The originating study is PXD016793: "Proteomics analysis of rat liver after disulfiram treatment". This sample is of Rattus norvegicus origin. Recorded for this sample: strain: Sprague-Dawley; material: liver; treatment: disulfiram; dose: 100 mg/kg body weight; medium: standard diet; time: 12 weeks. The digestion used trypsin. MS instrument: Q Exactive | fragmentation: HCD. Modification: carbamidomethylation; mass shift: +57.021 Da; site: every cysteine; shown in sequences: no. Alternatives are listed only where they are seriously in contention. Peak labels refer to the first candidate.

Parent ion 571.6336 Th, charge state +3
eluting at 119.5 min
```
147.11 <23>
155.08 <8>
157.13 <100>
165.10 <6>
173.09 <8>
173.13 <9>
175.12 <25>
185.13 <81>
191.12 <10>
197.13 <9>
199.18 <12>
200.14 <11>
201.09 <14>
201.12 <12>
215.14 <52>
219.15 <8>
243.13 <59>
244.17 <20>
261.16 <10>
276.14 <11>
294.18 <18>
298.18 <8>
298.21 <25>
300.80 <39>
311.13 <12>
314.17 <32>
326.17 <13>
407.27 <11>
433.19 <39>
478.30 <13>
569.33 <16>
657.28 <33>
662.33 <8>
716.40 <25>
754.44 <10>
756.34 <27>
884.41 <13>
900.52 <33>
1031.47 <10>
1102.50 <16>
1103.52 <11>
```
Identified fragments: 433.19 [y3 +PCR(cit)]; 657.28 [y5 +SH]; 756.34 [y6 +V]; 884.41 [y7 +Q]; 1031.47 [y8 +F]; 1102.50 [y9 +A]; 185.13 [b2 +AL]; 298.21 [b3 +L]; 157.13 [a2]; 314.17 [ALE internal]
Possible identities:
  ALLALEAFQVSHPCR(cit), 55%